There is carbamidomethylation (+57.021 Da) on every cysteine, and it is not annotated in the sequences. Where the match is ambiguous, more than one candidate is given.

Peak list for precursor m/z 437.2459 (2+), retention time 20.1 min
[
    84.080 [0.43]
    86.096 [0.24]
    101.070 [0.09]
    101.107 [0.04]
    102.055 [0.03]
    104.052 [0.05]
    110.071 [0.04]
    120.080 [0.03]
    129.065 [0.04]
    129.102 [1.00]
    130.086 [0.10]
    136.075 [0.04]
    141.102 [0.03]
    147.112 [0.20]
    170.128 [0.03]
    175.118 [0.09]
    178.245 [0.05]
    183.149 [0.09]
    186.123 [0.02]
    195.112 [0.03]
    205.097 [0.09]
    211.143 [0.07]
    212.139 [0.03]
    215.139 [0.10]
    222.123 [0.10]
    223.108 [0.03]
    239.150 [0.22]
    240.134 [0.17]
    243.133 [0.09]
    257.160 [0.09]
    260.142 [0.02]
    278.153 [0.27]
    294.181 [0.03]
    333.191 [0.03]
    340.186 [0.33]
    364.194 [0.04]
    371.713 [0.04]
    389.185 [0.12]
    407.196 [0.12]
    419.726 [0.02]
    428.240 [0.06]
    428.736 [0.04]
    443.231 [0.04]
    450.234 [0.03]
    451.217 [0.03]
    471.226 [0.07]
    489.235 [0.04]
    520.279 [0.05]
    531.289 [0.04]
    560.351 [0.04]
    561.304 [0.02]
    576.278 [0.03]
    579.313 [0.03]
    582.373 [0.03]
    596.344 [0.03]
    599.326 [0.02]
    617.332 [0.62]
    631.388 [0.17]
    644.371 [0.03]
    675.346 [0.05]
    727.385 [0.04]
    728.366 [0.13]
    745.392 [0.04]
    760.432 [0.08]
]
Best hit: KQPIEMK, 99%
PTMs: none; Calculated mass: 872.4790 Da; Precursor error: -2.0 ppm; Intensity explained: 79%; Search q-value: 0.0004; Protein match: Phosphoribosylformylglycinamidine synthase (purL, A0A2G8IAN7); Location: 962-968; Protein's organism: Prevotella intermedia; Observed mass: 872.477 Da; Residues the ladder does not order: none
Peak identities:
  147.11 y1
  278.15 y2
  407.20 y3
  520.28 y4
  617.33 y5
  745.39 y6
  257.16 b2
  596.34 b5
  727.39 b6
  364.19 b6^2
  129.10 y1-H2O
  130.09 y1-NH3
  260.14 y2-H2O
  389.19 y3-H2O
  599.33 y5-H2O
  728.37 y6-NH3
  239.15 b2-H2O
  240.13 b2-NH3
  579.31 b5-NH3
  101.11 a1
  428.24 p-H2O^2
  428.74 p-NH3^2
  183.15 int. PI-CO
  211.14 int. PI
  215.14 int. IE-CO
  243.13 int. IE
  340.19 int. PIE
  471.23 int. PIEM
  84.08 immonium K-NH3
  86.10 immonium L/I
  101.07 immonium Q
  102.06 immonium E
  104.05 immonium M

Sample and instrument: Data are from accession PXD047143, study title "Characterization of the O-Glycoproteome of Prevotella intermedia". Species of origin: Prevotella intermedia ATCC 25611 = DSM 20706. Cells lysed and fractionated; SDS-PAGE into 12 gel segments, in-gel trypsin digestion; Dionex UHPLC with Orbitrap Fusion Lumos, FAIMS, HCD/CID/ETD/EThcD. Sample details: strain: ATCC 25611. Digestion was done with trypsin. Instrument = Orbitrap Fusion Lumos.